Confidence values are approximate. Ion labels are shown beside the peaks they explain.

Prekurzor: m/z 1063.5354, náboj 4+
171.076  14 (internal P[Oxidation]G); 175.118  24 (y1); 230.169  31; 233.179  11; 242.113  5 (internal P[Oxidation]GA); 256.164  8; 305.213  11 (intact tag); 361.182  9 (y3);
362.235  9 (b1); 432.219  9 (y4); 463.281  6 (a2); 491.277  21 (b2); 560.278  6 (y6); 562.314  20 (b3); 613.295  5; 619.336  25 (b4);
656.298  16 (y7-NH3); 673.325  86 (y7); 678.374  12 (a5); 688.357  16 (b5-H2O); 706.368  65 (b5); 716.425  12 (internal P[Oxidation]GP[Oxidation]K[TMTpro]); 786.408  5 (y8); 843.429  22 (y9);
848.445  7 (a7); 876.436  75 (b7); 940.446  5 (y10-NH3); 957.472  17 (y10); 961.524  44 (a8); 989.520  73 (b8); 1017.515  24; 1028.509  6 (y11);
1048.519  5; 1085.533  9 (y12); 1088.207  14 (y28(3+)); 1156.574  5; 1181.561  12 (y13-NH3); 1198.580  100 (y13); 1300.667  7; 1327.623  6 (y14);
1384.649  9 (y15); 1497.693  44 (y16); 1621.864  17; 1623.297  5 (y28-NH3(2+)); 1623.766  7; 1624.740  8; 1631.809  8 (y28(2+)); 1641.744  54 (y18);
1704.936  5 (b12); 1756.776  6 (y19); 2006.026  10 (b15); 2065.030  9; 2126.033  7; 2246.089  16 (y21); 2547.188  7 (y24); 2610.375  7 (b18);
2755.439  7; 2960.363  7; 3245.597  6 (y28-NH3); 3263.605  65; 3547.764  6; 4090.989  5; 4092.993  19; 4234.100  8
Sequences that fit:
#1 [TMTpro]-GEAGSP[Oxidation]GIP[Oxidation]GP[Oxidation]K[TMTpro]GEDGK[TMTpro]DGSP[Oxidation]GEP[Oxidation]GANGLP[Oxidation]GAAGER 0.75

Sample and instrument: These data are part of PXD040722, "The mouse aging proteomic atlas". organism=Mus musculus. Sample conditions: strain: C57BL/6J; genotype: wild type; mixed in run: ages 6, 15, 24 and 30 months. The enzyme used for digestion was trypsin. Acquisition instrument: Orbitrap Fusion Lumos.